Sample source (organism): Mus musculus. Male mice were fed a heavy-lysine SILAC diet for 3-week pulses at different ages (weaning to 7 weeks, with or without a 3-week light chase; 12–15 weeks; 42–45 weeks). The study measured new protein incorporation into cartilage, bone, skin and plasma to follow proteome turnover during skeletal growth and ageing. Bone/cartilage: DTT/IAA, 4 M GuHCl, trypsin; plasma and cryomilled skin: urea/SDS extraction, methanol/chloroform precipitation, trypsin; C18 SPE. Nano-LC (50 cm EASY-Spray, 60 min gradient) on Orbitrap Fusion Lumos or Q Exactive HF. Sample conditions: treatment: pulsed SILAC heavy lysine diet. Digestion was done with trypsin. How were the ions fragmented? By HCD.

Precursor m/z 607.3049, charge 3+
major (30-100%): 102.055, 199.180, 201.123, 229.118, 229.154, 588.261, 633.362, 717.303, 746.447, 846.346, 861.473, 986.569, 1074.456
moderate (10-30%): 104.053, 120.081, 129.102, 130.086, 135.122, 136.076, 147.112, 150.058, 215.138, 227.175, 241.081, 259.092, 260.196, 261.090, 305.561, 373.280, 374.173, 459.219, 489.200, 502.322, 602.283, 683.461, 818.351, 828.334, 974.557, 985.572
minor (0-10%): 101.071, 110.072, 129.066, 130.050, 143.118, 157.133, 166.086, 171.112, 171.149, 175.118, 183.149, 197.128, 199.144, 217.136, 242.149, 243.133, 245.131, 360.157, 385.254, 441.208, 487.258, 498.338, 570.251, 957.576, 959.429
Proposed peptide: KGSGEEEEIDIMELLK (0.99)
Modified residues: none; Molecular formula: C77H130N18O30S; Monoisotopic mass: 1818.8921 Da; Precursor mass error: +0.4 ppm; Bonds covered: 11 of 15; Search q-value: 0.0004; Organism: Mus musculus
Peak labels:
102.055	imm. E
104.053	imm. M
129.102	y(1)-H2O+
130.086	y(1)-NH3+
147.112	y(1)+
199.180	internal LL-CO
201.123	internal ID-CO
215.138	internal EI-CO
217.136	internal IM-CO
227.175	internal LL
229.118	internal ID
241.081	internal EE-H2O
243.133	internal EI
245.131	internal IM
259.092	internal EE
260.196	y(2)+
261.090	internal ME
360.157	internal DIM
373.280	y(3)+
374.173	internal IME
441.208	b(5)-H2O+
459.219	b(5)+
487.258	internal IMEL
489.200	internal DIME
502.322	y(4)+
570.251	b(6)-H2O+
588.261	b(6)+
633.362	y(5)+
717.303	b(7)+
746.447	y(6)+
818.351	a(8)+
828.334	b(8)-H2O+
846.346	b(8)+
861.473	y(7)+
959.429	b(9)+
974.557	y(8)+
1074.456	b(10)+